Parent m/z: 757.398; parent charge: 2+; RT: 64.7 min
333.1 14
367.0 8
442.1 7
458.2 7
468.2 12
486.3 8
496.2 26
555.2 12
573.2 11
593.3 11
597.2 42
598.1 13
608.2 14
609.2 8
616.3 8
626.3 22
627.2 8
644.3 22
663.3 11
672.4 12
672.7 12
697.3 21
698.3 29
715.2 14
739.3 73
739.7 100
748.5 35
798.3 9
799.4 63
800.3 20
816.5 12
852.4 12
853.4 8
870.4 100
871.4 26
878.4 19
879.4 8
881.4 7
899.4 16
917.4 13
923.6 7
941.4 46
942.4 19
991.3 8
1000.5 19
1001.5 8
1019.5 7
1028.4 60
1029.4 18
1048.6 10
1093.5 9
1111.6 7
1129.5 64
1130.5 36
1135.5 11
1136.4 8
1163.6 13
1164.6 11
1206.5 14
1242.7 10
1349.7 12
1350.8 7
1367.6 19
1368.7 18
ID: GITITSAATTTYWK (confidence 99%)
Modified residues: none
Theoretical neutral mass: 1512.7824 Da
Share of listed intensity explained: 72%
Bond coverage: 12 of 13
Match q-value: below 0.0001
Precursor neutral mass: 1512.781 Da
Residues the ladder does not order: G1-I2
Annotated peaks:
y(2): 333.1
a(5): 458.2
b(5)-H2O: 468.2
b(5): 486.3
y(3): 496.2
b(6)-H2O: 555.2
b(6): 573.2
y(4): 597.2
y(4) isotope: 598.1
a(7): 616.3
b(7)-H2O: 626.3
b(7)-H2O isotope: 627.2
b(7): 644.3
y(12)++: 672.4
b(8)-H2O: 697.3
y(5): 698.3
b(8): 715.2
parent-H2O++: 748.5
b(9)-H2O: 798.3
y(6): 799.4
y(6) isotope: 800.3
b(9): 816.5
y(7)-H2O: 852.4
y(7): 870.4
y(7) isotope: 871.4
b(10)-H2O: 899.4
b(10): 917.4
y(8)-H2O: 923.6
y(8): 941.4
y(8) isotope: 942.4
b(11)-H2O: 1000.5
b(11)-H2O isotope: 1001.5
y(9): 1028.4
y(9) isotope: 1029.4
y(10)-H2O: 1111.6
y(10): 1129.5
y(10) isotope: 1130.5
b(12)-H2O: 1163.6
b(12)-H2O isotope: 1164.6
y(11): 1242.7
b(13): 1367.6
b(13) isotope: 1368.7

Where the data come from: In terms of species, the sample is from Rhizobium cf. leguminosarum. Sample conditions: material: whole cell lysate; treatment: sulfoquinovose. Cleavage enzyme: trypsin. MS2 spectra: CID, acquired on LTQ Orbitrap Elite. Fragments were measured at unit resolution, so match them within 0.5 m/z.